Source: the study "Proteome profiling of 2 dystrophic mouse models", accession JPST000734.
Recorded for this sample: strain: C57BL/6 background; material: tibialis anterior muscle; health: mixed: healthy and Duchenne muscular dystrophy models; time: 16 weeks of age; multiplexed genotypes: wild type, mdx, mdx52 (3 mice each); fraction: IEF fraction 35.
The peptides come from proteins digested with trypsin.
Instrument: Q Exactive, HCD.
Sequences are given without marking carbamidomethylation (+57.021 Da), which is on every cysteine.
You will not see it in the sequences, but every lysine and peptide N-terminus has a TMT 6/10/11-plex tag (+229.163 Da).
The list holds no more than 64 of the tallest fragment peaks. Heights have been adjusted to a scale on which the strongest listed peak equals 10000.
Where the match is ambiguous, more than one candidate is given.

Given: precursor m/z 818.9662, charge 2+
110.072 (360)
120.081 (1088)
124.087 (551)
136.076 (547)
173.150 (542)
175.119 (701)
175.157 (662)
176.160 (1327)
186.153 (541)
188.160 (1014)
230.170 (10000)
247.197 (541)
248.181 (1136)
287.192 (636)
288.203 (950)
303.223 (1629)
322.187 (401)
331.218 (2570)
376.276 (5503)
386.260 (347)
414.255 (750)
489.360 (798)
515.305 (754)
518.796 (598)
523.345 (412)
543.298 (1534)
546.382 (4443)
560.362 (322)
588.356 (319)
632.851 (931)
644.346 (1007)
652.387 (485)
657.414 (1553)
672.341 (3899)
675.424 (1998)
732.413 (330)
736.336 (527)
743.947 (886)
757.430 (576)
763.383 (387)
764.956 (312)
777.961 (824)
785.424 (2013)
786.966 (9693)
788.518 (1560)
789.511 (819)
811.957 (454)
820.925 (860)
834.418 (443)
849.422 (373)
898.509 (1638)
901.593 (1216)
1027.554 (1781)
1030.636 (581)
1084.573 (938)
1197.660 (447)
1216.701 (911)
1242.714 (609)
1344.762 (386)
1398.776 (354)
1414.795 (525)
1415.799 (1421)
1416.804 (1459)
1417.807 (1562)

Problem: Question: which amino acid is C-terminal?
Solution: K, lysine.

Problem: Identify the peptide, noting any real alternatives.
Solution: TM[+15.9949]EEILEGLK
Est. probability: 0.99

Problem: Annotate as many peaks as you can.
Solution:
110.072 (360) [?]
120.081 (1088) [?]
124.087 (551) [?]
136.076 (547) [?]
173.150 (542) [?]
175.119 (701) [?]
175.157 (662) [?]
176.160 (1327) [?]
186.153 (541) [?]
188.160 (1014) [?]
230.170 (10000) [whole tag]
247.197 (541) [?]
248.181 (1136) [?]
287.192 (636) [?]
288.203 (950) [?]
303.223 (1629) [a1]
322.187 (401) [?]
331.218 (2570) [b1]
376.276 (5503) [y1]
386.260 (347) [?]
414.255 (750) [b2-CH4SO]
489.360 (798) [y2]
515.305 (754) [?]
518.796 (598) [?]
523.345 (412) [?]
543.298 (1534) [b3-CH4SO]
546.382 (4443) [y3]
560.362 (322) [?]
588.356 (319) [?]
632.851 (931) [?]
644.346 (1007) [?]
652.387 (485) [?]
657.414 (1553) [y4-H2O]
672.341 (3899) [b4-CH4SO]
675.424 (1998) [y4]
732.413 (330) [?]
736.336 (527) [b4]
743.947 (886) [?]
757.430 (576) [?]
763.383 (387) [?]
764.956 (312) [?]
777.961 (824) [?]
785.424 (2013) [b5-CH4SO]
786.966 (9693) [precursor-CH4SO++]
788.518 (1560) [?]
789.511 (819) [?]
811.957 (454) [?]
820.925 (860) [?]
834.418 (443) [?]
849.422 (373) [b5]
898.509 (1638) [b6-CH4SO]
901.593 (1216) [y6]
1027.554 (1781) [b7-CH4SO]
1030.636 (581) [y7]
1084.573 (938) [b8-CH4SO]
1197.660 (447) [b9-CH4SO]
1216.701 (911) [?]
1242.714 (609) [y9-CH4SO]
1344.762 (386) [?]
1398.776 (354) [?]
1414.795 (525) [?]
1415.799 (1421) [?]
1416.804 (1459) [?]
1417.807 (1562) [?]

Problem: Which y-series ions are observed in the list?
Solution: y1, y2, y3, y4, y6 and y7.